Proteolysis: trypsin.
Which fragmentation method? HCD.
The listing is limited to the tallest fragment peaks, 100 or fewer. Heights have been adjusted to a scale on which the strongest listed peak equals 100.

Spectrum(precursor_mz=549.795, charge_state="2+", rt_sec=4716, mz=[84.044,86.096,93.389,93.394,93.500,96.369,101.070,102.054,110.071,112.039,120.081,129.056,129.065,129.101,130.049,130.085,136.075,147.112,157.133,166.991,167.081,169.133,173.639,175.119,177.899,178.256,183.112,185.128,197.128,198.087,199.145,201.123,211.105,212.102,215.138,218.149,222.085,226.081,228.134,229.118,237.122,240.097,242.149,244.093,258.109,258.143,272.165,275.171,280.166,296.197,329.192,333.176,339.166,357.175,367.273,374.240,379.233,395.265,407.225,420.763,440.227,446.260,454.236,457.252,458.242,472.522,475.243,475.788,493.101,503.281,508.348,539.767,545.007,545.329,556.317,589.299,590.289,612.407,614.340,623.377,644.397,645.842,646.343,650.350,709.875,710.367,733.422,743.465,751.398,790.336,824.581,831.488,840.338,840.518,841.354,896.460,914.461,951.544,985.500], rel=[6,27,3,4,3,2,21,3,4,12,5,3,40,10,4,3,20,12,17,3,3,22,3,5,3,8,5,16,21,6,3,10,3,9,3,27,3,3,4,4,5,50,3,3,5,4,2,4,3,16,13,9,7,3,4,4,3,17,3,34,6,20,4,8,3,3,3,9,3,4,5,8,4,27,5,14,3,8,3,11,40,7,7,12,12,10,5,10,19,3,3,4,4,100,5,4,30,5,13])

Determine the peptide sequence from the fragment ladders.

With a charge of 2+, the precursor at m/z 549.795 amounts to 1097.575 Da as a neutral molecule.

y ladder, starting at 19.018 for water plus a proton, read from the C-terminus:
y1 147.112: +128.094 = K
y2 275.171: +128.059 = Q
y3 374.240: +99.069 = V
y4 503.281: +129.041 = E
y5 650.350: +147.069 = F
y6 751.398: +101.048 = T
y7 914.461: +163.063 = Y
y8 985.500: +71.039 = A
MH+ - last y ion: 113.08 = L/I

The peptide LAYTFEVQK is the match, with a theoretical mass of 1097.576 Da. These steps cannot tell L from I.

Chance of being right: 0.99
Interpreted peaks:
m/z 147.112: y_1
m/z 275.171: y_2
m/z 374.240: y_3
m/z 503.281: y_4
m/z 650.350: y_5
m/z 751.398: y_6
m/z 914.461: y_7
m/z 985.500: y_8
m/z 185.128: b_2
m/z 129.101: y_1-H2O
m/z 130.085: y_1-NH3
m/z 258.143: y_2-NH3
m/z 896.460: y_7-H2O
m/z 157.133: a_2
m/z 84.044: Imm-E-H2O
m/z 86.096: Imm-L/I
m/z 101.070: Imm-Q
m/z 102.054: Imm-E
m/z 120.081: Imm-F
m/z 136.075: Imm-Y